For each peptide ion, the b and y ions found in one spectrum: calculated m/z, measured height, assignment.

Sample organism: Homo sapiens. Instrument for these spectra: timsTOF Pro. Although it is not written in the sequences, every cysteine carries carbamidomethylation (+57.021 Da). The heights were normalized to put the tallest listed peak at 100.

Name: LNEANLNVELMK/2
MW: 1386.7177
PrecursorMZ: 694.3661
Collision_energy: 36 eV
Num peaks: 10
357.177 83 b3
391.237 72 y3
428.214 45 b4
520.280 58 y4
655.341 100 b6
733.391 100 y6
846.475 69 y7
960.518 38 y8
1031.555 33 y9
1160.598 32 y10

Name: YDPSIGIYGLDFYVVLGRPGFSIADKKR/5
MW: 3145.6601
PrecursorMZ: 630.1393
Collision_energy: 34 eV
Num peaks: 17
431.309 45 y3
463.182 5 b4
511.293 44 y9^2
576.266 44 b5
617.373 32 y5
633.288 56 b6
666.381 59 y12^2
722.923 91 y13^2
746.372 19 b7
772.457 100 y14^2
821.991 64 y15^2
903.523 74 y16^2
909.435 37 b8
966.457 38 b9
1063.552 13 b19^2
1118.632 5 y10
1341.636 39 b12

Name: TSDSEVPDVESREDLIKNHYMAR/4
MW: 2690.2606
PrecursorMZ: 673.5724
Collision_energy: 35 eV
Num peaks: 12
304.114 99 b3
540.260 33 y4
619.257 61 b6
651.794 90 b12^2
677.319 48 y5
695.351 100 y11^2
791.362 45 y6
930.973 58 y15^2
988.486 71 y16^2
1032.541 55 y8
1037.013 97 y17^2
1086.547 68 y18^2